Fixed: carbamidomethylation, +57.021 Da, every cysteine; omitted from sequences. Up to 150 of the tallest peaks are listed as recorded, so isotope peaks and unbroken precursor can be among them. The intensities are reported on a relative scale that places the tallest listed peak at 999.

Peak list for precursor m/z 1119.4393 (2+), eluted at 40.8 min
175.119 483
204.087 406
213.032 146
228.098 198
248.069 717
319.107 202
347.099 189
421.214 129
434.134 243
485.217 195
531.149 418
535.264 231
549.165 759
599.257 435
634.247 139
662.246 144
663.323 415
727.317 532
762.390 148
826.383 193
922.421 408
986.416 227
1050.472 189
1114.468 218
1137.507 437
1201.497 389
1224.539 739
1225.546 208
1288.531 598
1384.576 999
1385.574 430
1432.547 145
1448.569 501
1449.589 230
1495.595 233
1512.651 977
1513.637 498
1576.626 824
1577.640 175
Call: SCADDIQCSSQCVQNYM(ox)R
P(correct): 0.99
PTMs: oxidation on M17
Molecular formula: C85H136N28O35S4
Theoretical neutral mass: 2236.8606 Da
Error: +1.6 ppm
Residues the ladder does not order: S1-C2, Y16-M17
Annotation:
175.12  y1
248.07  b2
319.11  b3
347.10  int. CAD
434.13  b4
485.22  y3
531.15  b5-H2O
535.26  y4-CH4SO
549.17  b5
599.26  y4
634.25  a6
662.25  b6
663.32  y5-CH4SO
727.32  y5
762.39  y6-CH4SO
826.38  y6
922.42  y7-CH4SO
986.42  y7
1050.47  y8-CH4SO
1114.47  y8
1137.51  y9-CH4SO
1201.50  y9
1224.54  y10-CH4SO
1225.55  y10-CH4SO+i
1288.53  y10
1384.58  y11-CH4SO
1385.57  y11-CH4SO+i
1448.57  y11
1576.63  y12
1577.64  y12+i

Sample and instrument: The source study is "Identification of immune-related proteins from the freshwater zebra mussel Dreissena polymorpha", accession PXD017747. The sample originates from Dreissena polymorpha. Digestion enzyme: trypsin. Mass spectrometer: Q Exactive HF.